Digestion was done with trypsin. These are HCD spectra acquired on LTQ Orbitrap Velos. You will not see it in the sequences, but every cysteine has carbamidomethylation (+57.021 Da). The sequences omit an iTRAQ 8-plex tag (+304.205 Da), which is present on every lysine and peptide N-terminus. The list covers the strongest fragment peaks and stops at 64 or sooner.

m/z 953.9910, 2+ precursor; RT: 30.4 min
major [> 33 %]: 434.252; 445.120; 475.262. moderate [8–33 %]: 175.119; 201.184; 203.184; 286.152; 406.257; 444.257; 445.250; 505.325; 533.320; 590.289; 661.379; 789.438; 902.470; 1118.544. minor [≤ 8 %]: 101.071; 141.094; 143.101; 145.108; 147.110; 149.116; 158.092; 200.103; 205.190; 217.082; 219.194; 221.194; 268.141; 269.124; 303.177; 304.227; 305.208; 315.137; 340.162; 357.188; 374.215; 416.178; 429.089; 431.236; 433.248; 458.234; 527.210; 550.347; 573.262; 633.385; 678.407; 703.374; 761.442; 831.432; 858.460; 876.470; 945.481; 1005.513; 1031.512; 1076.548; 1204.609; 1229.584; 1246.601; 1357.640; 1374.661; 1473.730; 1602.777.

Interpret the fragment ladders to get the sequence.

The precursor at m/z 953.9910, charge 2+, has a neutral mass of 1905.967 Da.

Series: y; read from: C-terminus; start: water plus a proton (19.018):
y1 175.119: +156.101 = R
y2 303.177: +128.058 = Q
y3 374.215: +71.038 = A
y4 475.262: +101.047 = T
y5 590.289: +115.027 = D
y6 703.374: +113.085 = L/I
y7 831.432: +128.058 = Q
y8 902.470: +71.038 = A
y9 1031.512: +129.042 = E
y10 1118.544: +87.032 = S
y11 1246.601: +128.057 = Q
y12 1374.661: +128.060 = Q
y13 1473.730: +99.069 = V
From the last y ion to the whole peptide (MH+): 433.24 = E with the terminal +304.21

Here is the b series, read from the N-terminus and starting from a proton (1.007):
b1 434.252: +433.245 = E with the terminal +304.21
b2 533.320: +99.068 = V
b3 661.379: +128.059 = Q
b4 789.438: +128.059 = Q
b5 876.470: +87.032 = S
b6 1005.513: +129.043 = E
b7 1076.548: +71.035 = A
b8 1204.609: +128.061 = Q

The peptide in the match is EVQQSEAQIDTAQR, at 1905.970 Da by calculation. Telling L from I takes more than these masses.

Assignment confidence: 99%
Assigned peaks: 101.07 imm Q; 158.09 y1-NH3; 175.12 y1; 200.10 internal AQ; 217.08 internal SE; 286.15 y2-NH3; 303.18 y2; 305.21 whole tag; 357.19 y3-NH3; 374.22 y3; 406.26 a1; 416.18 internal QSEA; 434.25 b1; 458.23 y4-NH3; 475.26 y4; 505.33 a2; 533.32 b2; 573.26 y5-NH3; 590.29 y5; 633.39 a3; 661.38 b3; 703.37 y6; 761.44 a4; 789.44 b4; 831.43 y7; 858.46 b5-H2O; 876.47 b5; 902.47 y8; 945.48 prec-NH3 2+; 1005.51 b6; 1031.51 y9; 1076.55 b7; 1118.54 y10; 1204.61 b8; 1229.58 y11-NH3; 1246.60 y11; 1357.64 y12-NH3; 1374.66 y12; 1473.73 y13